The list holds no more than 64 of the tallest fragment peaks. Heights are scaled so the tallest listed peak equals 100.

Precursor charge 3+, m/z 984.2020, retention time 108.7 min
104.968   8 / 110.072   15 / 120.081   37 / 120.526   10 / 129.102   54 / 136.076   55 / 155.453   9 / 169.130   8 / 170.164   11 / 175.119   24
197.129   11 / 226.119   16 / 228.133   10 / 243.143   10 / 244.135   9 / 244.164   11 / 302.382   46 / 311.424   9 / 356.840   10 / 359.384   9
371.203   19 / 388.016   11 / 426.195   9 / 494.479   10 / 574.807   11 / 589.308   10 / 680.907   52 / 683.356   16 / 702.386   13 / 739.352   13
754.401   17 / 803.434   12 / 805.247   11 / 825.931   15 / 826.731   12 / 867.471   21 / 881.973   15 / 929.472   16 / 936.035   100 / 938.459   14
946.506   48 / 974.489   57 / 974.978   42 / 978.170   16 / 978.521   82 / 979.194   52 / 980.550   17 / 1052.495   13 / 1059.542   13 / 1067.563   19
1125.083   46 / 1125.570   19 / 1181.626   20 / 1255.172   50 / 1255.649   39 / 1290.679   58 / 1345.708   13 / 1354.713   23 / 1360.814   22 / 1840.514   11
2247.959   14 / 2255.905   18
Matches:
#1 NKQAFLDELESSDLPVALLLAQHKDR - 90%
Modified residues: none
Elemental formula: C130H212N36O42
Calculated monoisotopic mass: 2949.5560 Da
Matched intensity: 49%
Cleavages seen: 15 of 25
Protein: CDK-activating kinase assembly factor MAT1 (MNAT1, P51948)
Protein positions: 179-204
Species: Homo sapiens
Measured neutral mass: 2949.584 Da
Order not fixed by the main ion series: N1-K2, E8-L9, E10-D13, P15-A17, Q22-D25
Peak annotations:
110.07 → Imm-H
120.08 → Imm-F
175.12 → y1
197.13 → PV internal
226.12 → b2-NH3
243.14 → b2
371.20 → b3
589.31 → b5
680.91 → y12++
683.36 → y5
702.39 → b6
739.35 → b13++
754.40 → y6
867.47 → y7
929.47 → b17++
946.51 → y17++
978.17 → precursor-H2O+++
978.52 → precursor-NH3+++
980.55 → y8
1059.54 → b9
1067.56 → y19++
1125.08 → y20++
1181.63 → y21++
1255.17 → y22++
1290.68 → y23++
1345.71 → y24-H2O++
1354.71 → y24++
1360.81 → y12

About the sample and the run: Taxon: Homo sapiens. Experimental condition: material: cultured breast cancer cells. The digestion used trypsin. The data were collected using HCD fragmentation.